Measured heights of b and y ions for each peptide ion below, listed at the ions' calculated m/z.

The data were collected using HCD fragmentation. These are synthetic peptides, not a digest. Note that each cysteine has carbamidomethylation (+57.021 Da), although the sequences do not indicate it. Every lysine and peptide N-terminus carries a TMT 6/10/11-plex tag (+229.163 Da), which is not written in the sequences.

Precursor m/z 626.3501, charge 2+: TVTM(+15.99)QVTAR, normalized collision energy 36
175.119 = 100 (y1); 246.156 = 23 (y2); 331.218 = 66 (b1); 347.204 = 15 (y3); 430.286 = 47 (b2); 446.272 = 13 (y4); 531.334 = 60 (b3); 574.331 = 30 (y5)
678.369 = 26 (b4); 721.366 = 6 (y6); 806.428 = 32 (b5); 822.414 = 9 (y7); 905.496 = 13 (b6); 921.482 = 13 (y8); 1006.544 = 11 (b7)

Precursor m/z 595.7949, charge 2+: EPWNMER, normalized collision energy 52
175.119 = 100 (y1); 304.162 = 10 (y2); 359.213 = 97 (b1); 435.202 = 6 (y3); 456.266 = 30 (b2); 549.245 = 5 (y4); 642.345 = 9 (b3); 735.324 = 3 (y5)
756.388 = 7 (b4); 832.377 = 9 (y6)

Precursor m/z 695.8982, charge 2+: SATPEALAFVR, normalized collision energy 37
175.119 = 100 (y1); 274.187 = 11 (y2); 317.202 = 51 (b1); 388.239 = 58 (b2); 403.232 = 2 (y7++); 421.256 = 9 (y3); 451.758 = 2 (y8++); 489.287 = 81 (b3)
492.293 = 10 (y4); 502.282 = 2 (y9++); 605.377 = 6 (y5); 676.414 = 46 (y6); 715.382 = 50 (b5); 786.419 = 88 (b6); 805.457 = 5 (y7); 899.504 = 32 (b7)
902.509 = 68 (y8); 970.541 = 41 (b8); 1003.557 = 17 (y9); 1074.594 = 23 (y10); 1117.609 = 16 (b9); 1216.677 = 13 (b10)

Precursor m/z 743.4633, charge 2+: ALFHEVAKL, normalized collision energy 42
301.207 = 100 (b1); 349.713 = 4 (b4++); 414.291 = 91 (b2); 463.287 = 4 (y6++); 489.360 = 26 (y2); 560.397 = 38 (y3); 561.360 = 61 (b3); 659.465 = 34 (y4)
677.916 = 3 (b8++); 698.419 = 30 (b4); 788.508 = 27 (y5); 827.461 = 50 (b5); 925.567 = 21 (y6); 926.530 = 21 (b6); 997.567 = 13 (b7); 1072.635 = 9 (y7)
1185.719 = 3 (y8)

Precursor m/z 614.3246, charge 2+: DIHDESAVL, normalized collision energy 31
231.170 = 7 (y2); 345.197 = 6 (b1); 355.687 = 22 (b4++); 420.208 = 53 (b5++); 458.281 = 6 (b2); 463.724 = 100 (b6++); 499.243 = 96 (b7++); 548.777 = 18 (b8++)
595.340 = 10 (b3); 710.367 = 6 (b4); 839.410 = 4 (b5); 926.442 = 4 (b6); 997.479 = 7 (b7)

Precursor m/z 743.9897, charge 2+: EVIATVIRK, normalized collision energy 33
359.213 = 100 (b1); 376.276 = 67 (y1); 458.281 = 76 (b2); 515.353 = 8 (y7++); 532.377 = 8 (y2); 556.355 = 17 (b8++); 564.887 = 37 (y8++); 571.365 = 47 (b3)
642.402 = 26 (b4); 645.461 = 9 (y3); 842.518 = 9 (b6); 845.577 = 19 (y5); 916.614 = 40 (y6); 955.603 = 7 (b7); 1029.698 = 43 (y7); 1111.704 = 16 (b8)
1128.767 = 38 (y8)

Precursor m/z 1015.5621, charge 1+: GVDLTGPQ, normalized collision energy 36
147.076 = 2 (y1); 244.129 = 10 (y2); 287.192 = 15 (b1); 301.151 = 2 (y3); 386.260 = 11 (b2); 501.287 = 100 (b3); 614.371 = 21 (b4); 715.419 = 15 (b5)
772.440 = 11 (b6)

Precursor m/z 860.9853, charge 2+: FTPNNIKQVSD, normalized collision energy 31
221.077 = 2 (y2); 377.239 = 73 (b1); 448.204 = 3 (y4); 478.286 = 100 (b2); 622.346 = 8 (y9++); 637.387 = 48 (b7++); 672.870 = 8 (y10++); 689.382 = 6 (b4)
701.416 = 84 (b8++); 750.951 = 99 (b9++); 794.467 = 62 (b10++); 805.462 = 29 (y5); 916.509 = 15 (b6); 918.546 = 6 (y6); 1032.589 = 5 (y7); 1146.632 = 5 (y8)
1243.684 = 59 (y9); 1273.767 = 2 (b7); 1344.732 = 24 (y10)

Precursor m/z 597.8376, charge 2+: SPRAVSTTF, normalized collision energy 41
166.086 = 100 (y1); 267.134 = 77 (y2); 317.202 = 90 (b1); 321.200 = 19 (b4++); 370.734 = 23 (b5++); 414.255 = 35 (b2); 464.774 = 32 (b7++); 515.298 = 52 (b8++)
570.356 = 13 (b3); 641.393 = 13 (b4); 740.462 = 13 (b5); 827.494 = 19 (b6); 878.473 = 90 (y8); 928.541 = 19 (b7)

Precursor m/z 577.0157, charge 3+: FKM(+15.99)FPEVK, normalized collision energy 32
351.223 = 21 (y4++); 367.752 = 20 (b2++); 376.276 = 34 (y1); 377.239 = 11 (b1); 441.270 = 29 (b3++); 475.344 = 39 (y2); 514.804 = 80 (b4++); 563.330 = 6 (b5++)
604.387 = 18 (y3); 627.852 = 27 (b6++); 676.904 = 15 (y7++); 677.386 = 14 (b7++); 701.440 = 100 (y4); 734.497 = 3 (b2); 848.508 = 12 (y5); 1028.600 = 3 (b4)